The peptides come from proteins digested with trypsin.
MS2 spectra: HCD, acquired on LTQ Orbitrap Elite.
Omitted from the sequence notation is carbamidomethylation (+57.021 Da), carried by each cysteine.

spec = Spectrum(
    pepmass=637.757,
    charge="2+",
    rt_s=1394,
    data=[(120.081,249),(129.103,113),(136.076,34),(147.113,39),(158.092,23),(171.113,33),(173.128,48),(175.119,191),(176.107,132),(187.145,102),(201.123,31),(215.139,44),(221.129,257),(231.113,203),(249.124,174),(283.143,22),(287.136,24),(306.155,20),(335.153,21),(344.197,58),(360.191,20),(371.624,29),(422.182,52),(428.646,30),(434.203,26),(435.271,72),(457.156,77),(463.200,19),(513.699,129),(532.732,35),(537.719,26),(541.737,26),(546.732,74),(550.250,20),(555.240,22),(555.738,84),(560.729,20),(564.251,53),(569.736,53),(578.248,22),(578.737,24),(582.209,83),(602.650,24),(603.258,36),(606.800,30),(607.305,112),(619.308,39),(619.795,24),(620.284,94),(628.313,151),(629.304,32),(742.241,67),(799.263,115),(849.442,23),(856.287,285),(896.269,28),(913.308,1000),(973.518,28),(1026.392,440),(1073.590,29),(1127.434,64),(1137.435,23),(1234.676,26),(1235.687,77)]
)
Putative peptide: FTLGGGCCSCR, 0.99
Explained intensity: 68%
Backbone bonds with an ion: 10 of 10
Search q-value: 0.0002
Fragment ions: y1 (175.12), y2 (335.15), y3 (422.18), y4 (582.21), y5 (742.24), y5^2 (371.62), y6 (799.26), y7 (856.29), y7^2 (428.65), y8 (913.31), y8^2 (457.16), y9 (1026.39), y9^2 (513.70), y10 (1127.43), b2 (249.12), y1-17 (158.09), y8-17 (896.27), b2-18 (231.11), b3-18 (344.20), a2 (221.13), internal LG (171.11), internal TL-28 (187.15), internal TL (215.14), imm(F) (120.08)